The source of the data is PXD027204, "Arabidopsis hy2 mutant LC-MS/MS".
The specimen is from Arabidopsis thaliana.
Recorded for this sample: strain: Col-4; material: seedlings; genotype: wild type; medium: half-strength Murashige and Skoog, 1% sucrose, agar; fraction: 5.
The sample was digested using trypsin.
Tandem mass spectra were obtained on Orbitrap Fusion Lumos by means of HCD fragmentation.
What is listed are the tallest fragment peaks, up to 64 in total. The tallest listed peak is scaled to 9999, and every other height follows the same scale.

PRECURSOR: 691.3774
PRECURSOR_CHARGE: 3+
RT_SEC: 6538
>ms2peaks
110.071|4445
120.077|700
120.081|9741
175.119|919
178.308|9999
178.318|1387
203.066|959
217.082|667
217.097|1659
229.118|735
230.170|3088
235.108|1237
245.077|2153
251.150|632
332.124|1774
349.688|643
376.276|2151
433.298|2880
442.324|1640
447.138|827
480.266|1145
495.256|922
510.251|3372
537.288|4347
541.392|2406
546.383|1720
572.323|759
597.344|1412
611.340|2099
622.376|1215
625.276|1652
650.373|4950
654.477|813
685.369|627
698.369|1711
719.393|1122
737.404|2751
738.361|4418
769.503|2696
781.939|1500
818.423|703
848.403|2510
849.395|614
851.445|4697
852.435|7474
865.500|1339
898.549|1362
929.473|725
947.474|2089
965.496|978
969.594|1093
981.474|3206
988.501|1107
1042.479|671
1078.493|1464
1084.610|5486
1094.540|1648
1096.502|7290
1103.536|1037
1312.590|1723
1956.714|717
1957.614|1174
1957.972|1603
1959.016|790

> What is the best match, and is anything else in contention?
1. (tmt)-VLVLDEADHLLDMGFR [very high, 99%]

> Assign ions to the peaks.
110.071  Imm-H
120.081  Imm-F
175.119  y(1)
230.170  cleaved tag
442.324  b(2)
510.251  y(4)
541.392  b(3)
611.340  b(9)^2+
625.276  y(5)
654.477  b(4)
685.369  precursor-H2O^3+
738.361  y(6)
769.503  b(5)
781.939  b(12)^2+
851.445  y(7)
898.549  b(6)
969.594  b(7)
988.501  y(8)
1084.610  b(8)
1103.536  y(9)

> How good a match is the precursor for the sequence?
Theoretical m/z 691.3731; mass error +6.2 ppm.

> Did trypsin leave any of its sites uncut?
The peptide contains none.

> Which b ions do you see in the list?
b2, b3, b4, b5, b6, b7, b8, b9 and b12.